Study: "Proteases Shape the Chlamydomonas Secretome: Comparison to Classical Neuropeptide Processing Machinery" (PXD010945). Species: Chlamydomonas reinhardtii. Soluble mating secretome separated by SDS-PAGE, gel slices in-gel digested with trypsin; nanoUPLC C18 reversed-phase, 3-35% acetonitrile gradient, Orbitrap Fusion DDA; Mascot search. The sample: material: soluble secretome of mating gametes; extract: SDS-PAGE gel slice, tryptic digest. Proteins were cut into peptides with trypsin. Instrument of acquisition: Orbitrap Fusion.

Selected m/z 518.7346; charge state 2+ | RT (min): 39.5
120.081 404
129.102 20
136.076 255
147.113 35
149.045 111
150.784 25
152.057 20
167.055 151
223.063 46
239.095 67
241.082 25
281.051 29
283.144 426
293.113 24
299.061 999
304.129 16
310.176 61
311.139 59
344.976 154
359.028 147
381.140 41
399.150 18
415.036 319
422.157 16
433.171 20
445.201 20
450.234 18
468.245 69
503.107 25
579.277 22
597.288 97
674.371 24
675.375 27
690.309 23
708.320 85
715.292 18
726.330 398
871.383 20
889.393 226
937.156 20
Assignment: FYEEGTYK
ID confidence: near certain
PTMs: none
Theoretical neutral mass: 1035.4549 Da
Precursor error: -0.3 ppm
Share of listed intensity explained: 49%
Bond coverage: 6 of 7
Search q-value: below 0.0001
Order not fixed by the main ion series: G5-T6
Ion assignments: y(1)+ 147.113; y(2)+ 310.176; y(4)+ 468.245; y(5)+ 597.288; y(6)+ 726.330; y(7)+ 889.393; y(7)++ 445.201; b(2)+ 311.139; y(1)-H2O+ 129.102; y(4)-H2O+ 450.234; y(5)-H2O+ 579.277; y(6)-H2O+ 708.320; y(7)-H2O+ 871.383; a(2)+ 283.144; int. YE 293.113; int. YEE 422.157; immonium F 120.081; immonium Y 136.076